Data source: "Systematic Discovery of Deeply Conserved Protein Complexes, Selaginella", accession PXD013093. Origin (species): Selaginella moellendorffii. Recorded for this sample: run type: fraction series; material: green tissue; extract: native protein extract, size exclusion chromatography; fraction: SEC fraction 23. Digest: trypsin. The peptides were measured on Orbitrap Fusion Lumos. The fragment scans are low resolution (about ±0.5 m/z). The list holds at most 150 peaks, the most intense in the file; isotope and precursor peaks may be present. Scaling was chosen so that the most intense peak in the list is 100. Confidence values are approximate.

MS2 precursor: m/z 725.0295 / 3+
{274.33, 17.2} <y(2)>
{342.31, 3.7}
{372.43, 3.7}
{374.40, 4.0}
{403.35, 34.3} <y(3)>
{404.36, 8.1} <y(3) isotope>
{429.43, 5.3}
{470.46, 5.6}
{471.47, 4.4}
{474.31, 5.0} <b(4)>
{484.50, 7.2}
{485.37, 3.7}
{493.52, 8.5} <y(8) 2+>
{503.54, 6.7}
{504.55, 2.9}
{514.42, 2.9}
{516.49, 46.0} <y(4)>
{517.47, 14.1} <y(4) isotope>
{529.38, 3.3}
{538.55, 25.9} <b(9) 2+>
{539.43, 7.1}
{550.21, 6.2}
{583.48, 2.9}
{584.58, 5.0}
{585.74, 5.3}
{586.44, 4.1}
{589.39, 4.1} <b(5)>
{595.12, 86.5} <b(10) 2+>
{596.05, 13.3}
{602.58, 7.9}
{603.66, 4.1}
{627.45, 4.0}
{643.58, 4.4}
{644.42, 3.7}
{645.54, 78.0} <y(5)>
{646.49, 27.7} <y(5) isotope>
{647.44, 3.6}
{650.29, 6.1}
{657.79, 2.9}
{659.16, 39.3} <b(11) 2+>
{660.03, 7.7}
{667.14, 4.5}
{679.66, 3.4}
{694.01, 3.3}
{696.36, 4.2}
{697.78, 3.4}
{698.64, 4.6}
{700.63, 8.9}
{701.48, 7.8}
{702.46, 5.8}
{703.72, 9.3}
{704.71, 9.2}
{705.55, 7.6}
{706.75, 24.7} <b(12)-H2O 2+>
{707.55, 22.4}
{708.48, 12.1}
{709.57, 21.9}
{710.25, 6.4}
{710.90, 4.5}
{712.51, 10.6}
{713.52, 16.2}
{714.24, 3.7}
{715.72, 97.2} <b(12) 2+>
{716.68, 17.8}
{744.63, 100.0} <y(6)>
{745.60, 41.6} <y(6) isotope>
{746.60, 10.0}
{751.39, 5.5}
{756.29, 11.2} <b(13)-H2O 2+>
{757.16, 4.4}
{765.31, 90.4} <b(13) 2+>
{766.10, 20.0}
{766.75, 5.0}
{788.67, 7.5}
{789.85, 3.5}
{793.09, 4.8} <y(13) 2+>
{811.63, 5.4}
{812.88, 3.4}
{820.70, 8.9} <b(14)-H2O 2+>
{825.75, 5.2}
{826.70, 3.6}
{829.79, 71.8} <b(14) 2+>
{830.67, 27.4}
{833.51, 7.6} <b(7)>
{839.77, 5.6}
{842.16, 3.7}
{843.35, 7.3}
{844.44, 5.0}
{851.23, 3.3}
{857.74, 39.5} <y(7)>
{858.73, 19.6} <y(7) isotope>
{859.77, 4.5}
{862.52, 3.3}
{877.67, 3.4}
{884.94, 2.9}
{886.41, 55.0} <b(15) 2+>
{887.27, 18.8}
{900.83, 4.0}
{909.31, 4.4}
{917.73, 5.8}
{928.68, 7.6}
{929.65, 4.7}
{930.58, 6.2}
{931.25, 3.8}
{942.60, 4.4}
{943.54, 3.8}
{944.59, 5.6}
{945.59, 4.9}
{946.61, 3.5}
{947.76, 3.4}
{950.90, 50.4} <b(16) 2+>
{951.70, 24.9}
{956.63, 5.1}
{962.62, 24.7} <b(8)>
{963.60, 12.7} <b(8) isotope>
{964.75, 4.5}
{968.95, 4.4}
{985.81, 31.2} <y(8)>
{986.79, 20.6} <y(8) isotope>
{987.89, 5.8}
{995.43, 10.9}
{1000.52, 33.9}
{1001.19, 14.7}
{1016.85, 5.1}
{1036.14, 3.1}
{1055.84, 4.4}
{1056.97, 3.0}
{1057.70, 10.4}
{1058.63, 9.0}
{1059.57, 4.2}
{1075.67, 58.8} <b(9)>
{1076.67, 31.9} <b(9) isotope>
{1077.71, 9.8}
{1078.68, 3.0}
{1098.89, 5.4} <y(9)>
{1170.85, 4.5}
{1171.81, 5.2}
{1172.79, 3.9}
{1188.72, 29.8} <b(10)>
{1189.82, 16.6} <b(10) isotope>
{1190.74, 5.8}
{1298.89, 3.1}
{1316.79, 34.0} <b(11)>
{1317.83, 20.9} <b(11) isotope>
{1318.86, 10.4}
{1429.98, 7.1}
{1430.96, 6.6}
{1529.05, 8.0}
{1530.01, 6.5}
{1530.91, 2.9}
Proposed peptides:
1) QDMVDDEELLQLVELEVR (high)
Modifications: none
Molecular formula: C92H153N23O35S
Theoretical neutral mass: 2172.0620 Da
Error: +2.1 ppm
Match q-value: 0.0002
Protein: Elongation factor Tu (SELMODRAFT_236411, D8T8L9)
Location: 134-151
Taxon: Selaginella moellendorffii